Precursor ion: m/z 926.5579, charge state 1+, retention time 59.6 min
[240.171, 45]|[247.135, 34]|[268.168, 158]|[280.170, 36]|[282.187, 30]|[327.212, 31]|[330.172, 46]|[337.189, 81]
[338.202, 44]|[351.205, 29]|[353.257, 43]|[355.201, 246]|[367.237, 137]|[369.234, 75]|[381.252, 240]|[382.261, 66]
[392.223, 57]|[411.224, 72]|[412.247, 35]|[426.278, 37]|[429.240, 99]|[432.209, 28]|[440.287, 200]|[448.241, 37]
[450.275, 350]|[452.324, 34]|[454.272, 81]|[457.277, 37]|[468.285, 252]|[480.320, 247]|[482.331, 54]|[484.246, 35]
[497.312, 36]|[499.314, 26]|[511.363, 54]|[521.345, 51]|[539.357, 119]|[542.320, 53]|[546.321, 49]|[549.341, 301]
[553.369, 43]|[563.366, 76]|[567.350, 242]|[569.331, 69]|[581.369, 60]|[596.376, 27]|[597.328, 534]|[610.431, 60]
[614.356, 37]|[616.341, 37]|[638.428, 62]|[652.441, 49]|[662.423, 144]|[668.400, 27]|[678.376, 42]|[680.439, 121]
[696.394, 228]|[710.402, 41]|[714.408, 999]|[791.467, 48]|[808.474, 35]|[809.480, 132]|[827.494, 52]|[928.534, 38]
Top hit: VLPAVSLEV
How sure: 99%
Next best: n/a
Modifications: none
Monoisotopic mass: 925.5484 Da
Error: +2.4 ppm
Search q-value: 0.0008
Species: Homo sapiens
Measured neutral mass: 925.551 Da
Residues the ladder does not order: P3-A4
Fragment assignments: y2 = 247.14; internal-PAV = 268.17; internal-LPA = 282.19; internal-SLE = 330.17; a4 = 353.26; internal-PAVS = 355.20; b4 = 381.25; b4 isotope = 382.26; y4-H2O = 429.24; a5 = 452.32; internal-PAVSL = 468.29; b5 = 480.32; a6 = 539.36; y5 = 546.32; b6-H2O = 549.34; b6 = 567.35; internal-PAVSLE = 597.33; a7 = 652.44; b7-H2O = 662.42; b7 = 680.44; y7-H2O = 696.39; y7 = 714.41; b8-H2O = 791.47; b8 = 809.48; y8 = 827.49

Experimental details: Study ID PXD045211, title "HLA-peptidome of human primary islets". Organism: Homo sapiens. The study asks how interferon-alpha changes the HLA class I peptide repertoire presented by pancreatic beta cells, relevant to type 1 diabetes. This dataset holds the validation arm: HLA-I-bound peptides eluted from untreated primary human islet preparations from two non-diabetic donors, each injected twice. Islets lysed by bead beating in IGEPAL buffer; HLA-I complexes immunoprecipitated with W6/32 beads, peptides acid-eluted, 5 kDa filtered, C18 cleaned; nanoElute Aurora C18 60 min gradient on timsTOF SCP, DDA-PASEF. Experimental condition: material: pancreatic islets; clinical group: non-diabetic donor; treatment: none (untreated); extract: HLA class I-bound peptides (W6/32 immunoprecipitation). Peptides analyzed as is, no protease digest. Acquired on timsTOF SCP.